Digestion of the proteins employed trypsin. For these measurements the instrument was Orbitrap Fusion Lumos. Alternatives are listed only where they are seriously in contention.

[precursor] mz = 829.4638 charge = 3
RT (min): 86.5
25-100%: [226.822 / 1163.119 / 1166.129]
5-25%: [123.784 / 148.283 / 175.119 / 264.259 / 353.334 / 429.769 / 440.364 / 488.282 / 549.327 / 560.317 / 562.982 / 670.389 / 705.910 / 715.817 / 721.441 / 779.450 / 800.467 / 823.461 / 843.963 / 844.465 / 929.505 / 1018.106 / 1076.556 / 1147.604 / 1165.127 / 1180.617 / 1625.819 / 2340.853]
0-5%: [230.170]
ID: [+304.2071]-SGK[+304.2071]SELEAFEVALENVR, 0.90
Molecular formula: C97[13C]14H182N24[15N]4O35 | Calculated mass: 2485.3673 Da | Mass error: +0.9 ppm | Matched intensity: 26% | Stretches of unproven order: S1-E5, L6-E7, V11-V16
Matched peaks: 175.119 is y1; 549.327 is b5 2+; 670.389 is b7 2+; 705.910 is b8 2+; 779.450 is b9 2+; 800.467 is y7; 823.461 is precursor-H2O 3+; 843.963 is b10 2+; 844.465 is b10 2+ isotope; 929.505 is y8; 1147.604 is y10